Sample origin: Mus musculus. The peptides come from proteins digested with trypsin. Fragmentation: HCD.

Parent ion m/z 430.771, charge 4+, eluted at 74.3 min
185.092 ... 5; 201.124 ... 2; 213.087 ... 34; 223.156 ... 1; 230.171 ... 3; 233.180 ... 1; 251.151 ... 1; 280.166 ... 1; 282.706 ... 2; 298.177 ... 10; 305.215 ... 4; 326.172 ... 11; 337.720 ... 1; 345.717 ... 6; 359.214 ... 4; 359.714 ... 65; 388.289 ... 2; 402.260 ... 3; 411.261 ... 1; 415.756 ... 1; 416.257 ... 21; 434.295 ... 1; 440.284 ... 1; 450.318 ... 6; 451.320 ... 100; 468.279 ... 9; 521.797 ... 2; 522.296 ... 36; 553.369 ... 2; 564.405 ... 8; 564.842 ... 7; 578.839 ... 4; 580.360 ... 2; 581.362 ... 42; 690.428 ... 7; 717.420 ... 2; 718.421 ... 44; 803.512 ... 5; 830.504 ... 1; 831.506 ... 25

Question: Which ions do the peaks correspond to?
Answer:
  451.320 y1
  564.405 y2
  282.706 y2^2
  468.279 b1
  581.362 b2
  718.421 b3
  359.714 b3^2
  831.506 b4
  416.257 b4^2
  522.296 b6^2
  578.839 b7^2
  434.295 y1-NH3
  440.284 a1
  553.369 a2
  690.428 a3
  803.512 a4
  185.092 int(PD-CO)
  213.087 int(PD)
  223.156 int(LH-CO)
  251.151 int(LH)
  326.172 int(IPD)
  305.215 intact tag

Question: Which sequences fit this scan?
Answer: [TMTpro]-YLHIPDIIK[TMTpro] (very high)

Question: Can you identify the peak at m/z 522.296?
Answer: m/z 522.296, ion b6^2, the first 6 residues (YLHIPD), charge 2+.

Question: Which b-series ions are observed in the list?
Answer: b1, b2, b3, b4, b6 and b7.